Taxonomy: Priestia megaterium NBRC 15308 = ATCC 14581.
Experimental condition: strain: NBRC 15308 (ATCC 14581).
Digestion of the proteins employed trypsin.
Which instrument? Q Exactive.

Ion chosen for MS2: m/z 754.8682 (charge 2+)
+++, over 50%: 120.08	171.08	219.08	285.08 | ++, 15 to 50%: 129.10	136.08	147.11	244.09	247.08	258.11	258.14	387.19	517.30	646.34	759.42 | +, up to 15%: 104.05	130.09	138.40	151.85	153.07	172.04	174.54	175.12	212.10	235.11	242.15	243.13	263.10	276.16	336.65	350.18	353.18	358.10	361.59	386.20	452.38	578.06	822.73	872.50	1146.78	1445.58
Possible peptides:
- DMQDFLLELQEK (confidence 99%)
Molecular formula: C66H105N15O23S
Error: -0.7 ppm
Matched intensity: 60%
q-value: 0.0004
Peak identities:
147.11  y1
276.16  y2
517.30  y4
646.34  y5
759.42  y6
872.50  y7
247.08  b2
129.10  y1-H2O
130.09  y1-NH3
258.14  y2-H2O
386.20  y3-H2O
387.19  y3-NH3
358.10  b3-NH3
219.08  a2
235.11  int(DF-CO)
242.15  int(LQ)
243.13  int(LE)
244.09  int(QD)
258.11  int(QE)
263.10  int(DF)
104.05  imm(M)
120.08  imm(F)